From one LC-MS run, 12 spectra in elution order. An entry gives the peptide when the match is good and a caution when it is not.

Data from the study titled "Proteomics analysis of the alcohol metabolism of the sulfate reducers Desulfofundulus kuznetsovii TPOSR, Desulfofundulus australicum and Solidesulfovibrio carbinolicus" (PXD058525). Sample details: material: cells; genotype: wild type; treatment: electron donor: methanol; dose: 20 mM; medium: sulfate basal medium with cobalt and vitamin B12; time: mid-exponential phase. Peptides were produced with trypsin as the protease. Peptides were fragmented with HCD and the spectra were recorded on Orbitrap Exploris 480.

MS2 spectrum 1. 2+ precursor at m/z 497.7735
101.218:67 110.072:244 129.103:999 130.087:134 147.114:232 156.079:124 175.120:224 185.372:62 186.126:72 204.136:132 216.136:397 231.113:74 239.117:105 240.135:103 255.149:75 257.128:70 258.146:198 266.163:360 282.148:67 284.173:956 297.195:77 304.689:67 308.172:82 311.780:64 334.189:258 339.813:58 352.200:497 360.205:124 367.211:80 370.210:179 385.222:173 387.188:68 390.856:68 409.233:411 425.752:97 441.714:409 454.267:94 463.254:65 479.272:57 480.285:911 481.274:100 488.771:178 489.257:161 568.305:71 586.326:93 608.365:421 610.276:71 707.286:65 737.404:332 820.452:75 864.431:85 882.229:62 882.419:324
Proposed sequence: SGLEKAPHR, 70%
Fragment matches: 608.37 (y5) | 409.23 (y3) | 737.40 (y6) | 110.07 (imm. H) | 175.12 (y1) | 258.15 (b3) | 488.77 (parent-18^2+) | 489.26 (parent-17^2+) | 360.21 (y6-18^2+) | 240.14 (b3-18) | 425.75 (y7^2+) | 454.27 (y8^2+) | 586.33 (b6) | 297.20 (int KAP) | 820.45 (b8) | 568.31 (b6-18) | 387.19 (b4) | 304.69 (y5^2+)

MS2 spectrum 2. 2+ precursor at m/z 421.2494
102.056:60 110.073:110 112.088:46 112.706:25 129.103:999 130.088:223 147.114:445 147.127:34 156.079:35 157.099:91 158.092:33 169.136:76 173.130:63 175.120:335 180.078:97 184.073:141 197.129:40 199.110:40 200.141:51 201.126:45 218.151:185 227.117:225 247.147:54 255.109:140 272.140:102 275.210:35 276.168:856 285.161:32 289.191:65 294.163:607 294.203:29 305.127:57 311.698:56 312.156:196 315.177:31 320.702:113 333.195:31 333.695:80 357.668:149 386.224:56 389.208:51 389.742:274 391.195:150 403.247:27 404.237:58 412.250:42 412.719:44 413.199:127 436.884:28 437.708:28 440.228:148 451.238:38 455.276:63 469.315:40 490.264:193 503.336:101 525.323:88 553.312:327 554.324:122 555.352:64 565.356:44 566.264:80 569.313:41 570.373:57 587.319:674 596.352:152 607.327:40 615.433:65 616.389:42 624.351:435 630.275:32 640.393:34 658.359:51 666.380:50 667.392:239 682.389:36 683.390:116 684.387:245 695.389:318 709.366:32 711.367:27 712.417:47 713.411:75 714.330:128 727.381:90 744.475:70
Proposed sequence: no peptide assigned

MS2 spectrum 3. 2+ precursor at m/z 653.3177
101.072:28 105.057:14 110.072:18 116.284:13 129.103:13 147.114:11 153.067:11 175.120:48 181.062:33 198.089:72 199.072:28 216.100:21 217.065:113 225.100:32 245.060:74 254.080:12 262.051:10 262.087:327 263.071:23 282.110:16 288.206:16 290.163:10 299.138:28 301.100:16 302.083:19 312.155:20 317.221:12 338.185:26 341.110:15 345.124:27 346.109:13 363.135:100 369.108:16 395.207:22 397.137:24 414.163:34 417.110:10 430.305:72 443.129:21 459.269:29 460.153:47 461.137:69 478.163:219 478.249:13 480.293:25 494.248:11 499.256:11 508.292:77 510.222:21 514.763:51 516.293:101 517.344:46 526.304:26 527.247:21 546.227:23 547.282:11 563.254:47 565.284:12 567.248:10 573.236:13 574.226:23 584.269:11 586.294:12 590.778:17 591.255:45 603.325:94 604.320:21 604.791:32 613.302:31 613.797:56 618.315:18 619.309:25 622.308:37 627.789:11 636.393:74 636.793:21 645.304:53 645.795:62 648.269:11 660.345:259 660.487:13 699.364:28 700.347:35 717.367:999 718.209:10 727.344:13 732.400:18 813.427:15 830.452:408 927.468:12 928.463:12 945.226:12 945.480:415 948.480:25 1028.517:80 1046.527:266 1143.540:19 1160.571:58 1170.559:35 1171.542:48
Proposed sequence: no peptide assigned
Seems to contain ions of: M[+15.9949]NTDLGGSGGNLR (2+, m/z 654.31): 175.12 (y1) | 262.09 (b2) | 288.21 (y2) | 363.14 (b3) | 459.27 (y4) | 478.16 (b4) | 516.29 (y5) | 603.33 (y6) | 648.27 (b6) | 660.35 (y7) | 717.37 (y8) | 830.45 (y9) | 945.48 (y10) | 1046.53 (y11) | 1160.57 (y12)

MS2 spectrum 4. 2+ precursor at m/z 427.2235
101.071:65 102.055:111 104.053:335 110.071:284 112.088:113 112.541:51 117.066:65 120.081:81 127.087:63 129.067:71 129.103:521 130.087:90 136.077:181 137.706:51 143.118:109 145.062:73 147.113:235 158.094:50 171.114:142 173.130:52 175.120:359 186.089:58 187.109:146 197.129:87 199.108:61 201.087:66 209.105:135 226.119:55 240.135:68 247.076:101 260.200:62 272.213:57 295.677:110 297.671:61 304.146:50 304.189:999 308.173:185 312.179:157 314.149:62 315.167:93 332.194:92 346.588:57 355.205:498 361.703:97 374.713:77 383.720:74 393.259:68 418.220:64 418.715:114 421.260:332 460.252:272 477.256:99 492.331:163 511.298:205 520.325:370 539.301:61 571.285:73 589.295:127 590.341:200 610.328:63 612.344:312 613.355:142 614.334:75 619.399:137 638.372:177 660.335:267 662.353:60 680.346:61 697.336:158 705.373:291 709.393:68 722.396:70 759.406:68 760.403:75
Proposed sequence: unknown
Seems to contain ions of: HAVIVVAEGAGQK (3+, m/z 426.91): 147.11 (y1) | 209.11 (b2) | 308.17 (b3) | 332.19 (y3) | 460.25 (y5) | 520.33 (b5) | 589.30 (y6) | 660.34 (y7)

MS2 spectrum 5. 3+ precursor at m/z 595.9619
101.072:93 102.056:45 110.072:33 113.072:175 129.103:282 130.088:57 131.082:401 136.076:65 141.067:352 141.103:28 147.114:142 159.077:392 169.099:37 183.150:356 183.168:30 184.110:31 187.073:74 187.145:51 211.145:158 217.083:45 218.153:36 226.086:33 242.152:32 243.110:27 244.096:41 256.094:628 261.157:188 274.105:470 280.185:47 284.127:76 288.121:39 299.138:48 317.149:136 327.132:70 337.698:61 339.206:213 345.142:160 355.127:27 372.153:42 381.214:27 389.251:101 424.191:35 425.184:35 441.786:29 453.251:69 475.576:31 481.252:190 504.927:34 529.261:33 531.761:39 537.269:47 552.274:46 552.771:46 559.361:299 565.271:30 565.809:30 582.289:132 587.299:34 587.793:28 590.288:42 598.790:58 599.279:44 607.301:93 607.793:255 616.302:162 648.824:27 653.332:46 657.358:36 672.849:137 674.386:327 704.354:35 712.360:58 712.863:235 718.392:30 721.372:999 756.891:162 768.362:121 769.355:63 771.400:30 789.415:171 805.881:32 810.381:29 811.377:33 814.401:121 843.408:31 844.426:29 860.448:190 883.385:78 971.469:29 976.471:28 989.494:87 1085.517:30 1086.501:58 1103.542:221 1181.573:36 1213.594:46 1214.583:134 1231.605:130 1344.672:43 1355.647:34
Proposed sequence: not identified

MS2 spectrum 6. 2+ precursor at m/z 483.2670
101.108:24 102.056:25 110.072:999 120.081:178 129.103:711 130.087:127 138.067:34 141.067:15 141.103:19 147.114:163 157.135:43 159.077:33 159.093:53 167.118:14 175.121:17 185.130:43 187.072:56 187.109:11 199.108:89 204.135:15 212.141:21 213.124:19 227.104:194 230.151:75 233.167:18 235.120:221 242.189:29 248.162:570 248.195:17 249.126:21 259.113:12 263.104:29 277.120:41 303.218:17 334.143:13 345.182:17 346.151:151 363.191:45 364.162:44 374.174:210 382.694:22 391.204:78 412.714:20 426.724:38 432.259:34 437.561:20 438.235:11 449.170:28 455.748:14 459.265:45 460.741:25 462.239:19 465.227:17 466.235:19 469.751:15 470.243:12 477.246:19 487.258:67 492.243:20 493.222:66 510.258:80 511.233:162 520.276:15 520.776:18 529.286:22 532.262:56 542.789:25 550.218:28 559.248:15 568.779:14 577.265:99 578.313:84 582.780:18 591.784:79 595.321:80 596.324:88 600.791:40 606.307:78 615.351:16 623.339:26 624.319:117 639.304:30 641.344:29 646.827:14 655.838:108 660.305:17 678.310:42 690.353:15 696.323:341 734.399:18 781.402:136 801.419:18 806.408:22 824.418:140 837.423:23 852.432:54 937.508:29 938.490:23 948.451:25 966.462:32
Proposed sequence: LAWYEKR, 85%
Modifications: none
Calculated monoisotopic mass: 964.5131 Da
Explained intensity: 9%
Bonds covered: 6 of 6
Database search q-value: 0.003
From protein: uroporphyrinogen-III C-methyltransferase (cobA, A0A4P6HFI2)
Order not shown by the fragments: none
Fragment matches: 781.40 (y5) | 595.32 (y4) | 391.20 (y5^2+) | 852.43 (y6) | 159.09 (imm. W) | 157.14 (a2) | 185.13 (b2) | 426.72 (y6^2+) | 432.26 (y3) | 102.06 (imm. E) | 101.11 (imm. K) | 382.69 (y5-17^2+) | 175.12 (y1) | 303.22 (y2) | 167.12 (b2-18)
Further peaks fit a co-eluting peptide: HPEFIKGEFDTK (3+, m/z 483.25): 147.11 (y1) | 235.12 (b2) | 248.16 (y2) | 363.19 (y3) | 364.16 (b3) | 510.26 (y4) | 511.23 (b4) | 624.32 (b5) | 639.30 (y5) | 696.32 (y6) | 824.42 (y7) | 937.51 (y8)

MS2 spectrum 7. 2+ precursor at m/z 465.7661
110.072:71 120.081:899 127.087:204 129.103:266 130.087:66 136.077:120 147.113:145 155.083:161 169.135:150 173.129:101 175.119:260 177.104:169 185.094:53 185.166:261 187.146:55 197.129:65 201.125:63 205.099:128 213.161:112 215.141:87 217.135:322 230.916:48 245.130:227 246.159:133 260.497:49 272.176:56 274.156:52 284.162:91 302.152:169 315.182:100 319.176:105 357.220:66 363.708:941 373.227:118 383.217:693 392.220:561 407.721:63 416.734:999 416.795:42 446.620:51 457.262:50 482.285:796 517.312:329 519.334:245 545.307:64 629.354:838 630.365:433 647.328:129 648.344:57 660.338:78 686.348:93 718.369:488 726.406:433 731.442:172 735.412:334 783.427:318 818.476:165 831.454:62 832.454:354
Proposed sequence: VLANNFPR, 80%
Fragment matches: 120.08 (imm. F) | 718.37 (y6) | 185.17 (a2) | 175.12 (y1) | 647.33 (y5) | 213.16 (b2) | 407.72 (y7-17^2+) | 831.45 (y7) | 272.18 (y2)
Further peaks fit a co-eluting peptide: FGPFVHAR (2+, m/z 465.75): 205.10 (b2) | 246.16 (y2) | 302.15 (b3) | 383.22 (y3) | 482.29 (y4) | 629.35 (y5) | 726.41 (y6) | 783.43 (y7)

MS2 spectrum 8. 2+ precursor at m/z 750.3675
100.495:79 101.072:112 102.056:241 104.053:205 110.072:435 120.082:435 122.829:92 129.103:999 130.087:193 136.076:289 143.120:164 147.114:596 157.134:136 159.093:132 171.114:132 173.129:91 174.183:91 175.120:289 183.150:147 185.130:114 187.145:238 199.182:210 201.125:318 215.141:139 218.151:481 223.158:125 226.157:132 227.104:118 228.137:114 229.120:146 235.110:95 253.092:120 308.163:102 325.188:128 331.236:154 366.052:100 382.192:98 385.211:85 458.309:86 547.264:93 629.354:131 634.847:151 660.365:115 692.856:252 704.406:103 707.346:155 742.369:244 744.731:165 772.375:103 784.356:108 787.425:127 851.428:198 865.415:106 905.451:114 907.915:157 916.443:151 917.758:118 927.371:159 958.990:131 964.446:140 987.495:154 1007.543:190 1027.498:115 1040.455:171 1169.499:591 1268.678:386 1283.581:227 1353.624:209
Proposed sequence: DFDRDFMLELAK, 98%
Modifications: none
Calculated monoisotopic mass: 1498.7126 Da
Explained intensity: 40%
Bonds covered: 7 of 11
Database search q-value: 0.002
From protein: Adenylate/guanylate cyclase domain-containing protein (C3Y92_08050, A0A4P6HKW9)
Order not shown by the fragments: F2-F6
Fragment matches: 129.10 (y1-18) | 147.11 (y1) | 1169.50 (b9) | 218.15 (y2) | 120.08 (imm. F) | 201.13 (y2-17) | 692.86 (y11^2+) | 102.06 (imm. E) | 1353.62 (b11) | 104.05 (imm. M) | 130.09 (y1-17) | 1040.46 (b8) | 927.37 (b7) | 331.24 (y3) | 704.41 (y6) | 235.11 (a2)

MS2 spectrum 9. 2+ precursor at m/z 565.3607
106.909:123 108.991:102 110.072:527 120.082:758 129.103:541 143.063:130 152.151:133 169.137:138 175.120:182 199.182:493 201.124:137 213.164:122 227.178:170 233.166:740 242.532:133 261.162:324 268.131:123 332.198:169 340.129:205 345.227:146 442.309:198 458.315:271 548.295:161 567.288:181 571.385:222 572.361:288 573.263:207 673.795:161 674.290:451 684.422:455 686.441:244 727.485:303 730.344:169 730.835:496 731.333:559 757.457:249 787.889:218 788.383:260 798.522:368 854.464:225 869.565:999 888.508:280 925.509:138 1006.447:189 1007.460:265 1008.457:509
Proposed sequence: unknown

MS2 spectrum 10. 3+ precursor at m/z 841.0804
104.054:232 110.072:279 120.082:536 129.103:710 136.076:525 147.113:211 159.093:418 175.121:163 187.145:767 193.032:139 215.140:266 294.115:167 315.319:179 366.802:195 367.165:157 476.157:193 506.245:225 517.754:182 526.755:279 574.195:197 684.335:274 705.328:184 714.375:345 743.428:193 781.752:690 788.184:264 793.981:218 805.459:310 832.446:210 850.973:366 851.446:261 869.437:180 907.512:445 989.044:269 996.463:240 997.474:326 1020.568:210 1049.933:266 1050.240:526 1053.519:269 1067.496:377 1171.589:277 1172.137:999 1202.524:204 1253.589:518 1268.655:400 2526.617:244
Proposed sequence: SVRPEDPTTSVVWAFDDITEEK, 90%
Modifications: none
Calculated monoisotopic mass: 2520.2020 Da
Explained intensity: 28%
Bonds covered: 6 of 21
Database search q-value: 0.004
From protein: histidine kinase (C3Y92_01945, A0A4P6HLW8)
Order not shown by the fragments: S1-D6, P7-V12, F15-I18, T19-E21
Fragment matches: 129.10 (y1-18) | 120.08 (imm. F) | 1253.59 (y10) | 159.09 (imm. W) | 1268.66 (b12) | 1067.50 (y9) | 526.76 (b10-18^2+) | 684.34 (b6) | 996.46 (y8) | 506.25 (y4) | 147.11 (y1)

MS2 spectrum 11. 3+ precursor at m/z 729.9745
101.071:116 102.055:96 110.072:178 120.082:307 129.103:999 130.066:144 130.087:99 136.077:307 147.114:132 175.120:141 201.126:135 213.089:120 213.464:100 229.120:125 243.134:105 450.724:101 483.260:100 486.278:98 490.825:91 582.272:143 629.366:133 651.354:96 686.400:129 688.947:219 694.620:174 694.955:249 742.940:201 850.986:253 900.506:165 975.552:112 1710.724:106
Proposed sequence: no confident match

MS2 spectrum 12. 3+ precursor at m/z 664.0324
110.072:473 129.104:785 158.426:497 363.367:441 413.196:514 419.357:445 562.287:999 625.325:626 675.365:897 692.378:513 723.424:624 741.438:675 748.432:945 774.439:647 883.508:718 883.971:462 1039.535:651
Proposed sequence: no peptide assigned